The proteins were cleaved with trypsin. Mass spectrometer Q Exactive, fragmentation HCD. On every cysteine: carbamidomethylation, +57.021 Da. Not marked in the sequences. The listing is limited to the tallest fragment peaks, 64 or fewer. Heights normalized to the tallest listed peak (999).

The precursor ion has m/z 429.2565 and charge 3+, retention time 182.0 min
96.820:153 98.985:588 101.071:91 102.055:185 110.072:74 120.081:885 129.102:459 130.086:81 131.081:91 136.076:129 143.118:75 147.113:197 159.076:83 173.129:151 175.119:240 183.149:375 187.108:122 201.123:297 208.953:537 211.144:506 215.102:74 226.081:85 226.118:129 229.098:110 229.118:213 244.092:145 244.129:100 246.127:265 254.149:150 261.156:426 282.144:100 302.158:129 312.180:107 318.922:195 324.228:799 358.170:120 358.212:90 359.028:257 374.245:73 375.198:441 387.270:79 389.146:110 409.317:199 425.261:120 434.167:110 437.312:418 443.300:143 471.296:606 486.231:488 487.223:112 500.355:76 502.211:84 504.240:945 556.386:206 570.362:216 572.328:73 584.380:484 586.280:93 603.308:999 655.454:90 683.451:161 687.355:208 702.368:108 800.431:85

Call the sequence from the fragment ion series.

The uncharged mass of the precursor at m/z 429.2565 (3+) is 1284.748 Da.

From the C-terminus, the y series, with water plus one proton (19.018) as its origin:
y1 147.113: +128.095 = K
y2 261.156: +114.043 = N
y3 375.198: +114.042 = N
y4 504.240: +129.042 = E
y5 603.308: +99.068 = V
Intact peptide (MH+) less the final y ion: 682.45 = an unassigned stretch

b series, read from the N-terminus, starting from a proton (1.007):
b2 211.144: +210.137 = maybe L/I + P; order not shown
b3 324.228: +113.084 = L/I
b4 437.312: +113.084 = L/I
b5 584.380: +147.068 = F
b6 683.451: +99.071 = V

Putting the steps together: <210.137>LLFVVENNK. This is not a full sequence. Leu and Ile weigh the same, so both are written L.

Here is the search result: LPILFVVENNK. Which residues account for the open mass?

LP accounts for the 210.137 gap (calc. 210.137).
The peptide's calculated mass is 1284.744 Da.

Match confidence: very strong
Peak annotations: 102.055 [imm(E)], 120.081 [imm(F)], 129.102 [y1-H2O], 130.086 [y1-NH3], 131.081 [y2²⁺], 147.113 [y1], 183.149 [a2], 201.123 [VE-CO internal], 211.144 [b2], 226.081 [EN-H2O internal], 229.118 [VE internal], 244.092 [EN internal], 244.129 [y2-NH3], 261.156 [y2], 302.158 [y5²⁺], 324.228 [b3], 358.170 [y3-NH3], 374.245 [ILF internal], 375.198 [y3], 409.317 [a4], 437.312 [b4], 471.296 [PILF internal], 486.231 [y4-H2O], 504.240 [y4], 556.386 [a5], 570.362 [PILFV internal], 584.380 [b5], 586.280 [y5-NH3], 603.308 [y5], 655.454 [a6], 683.451 [b6]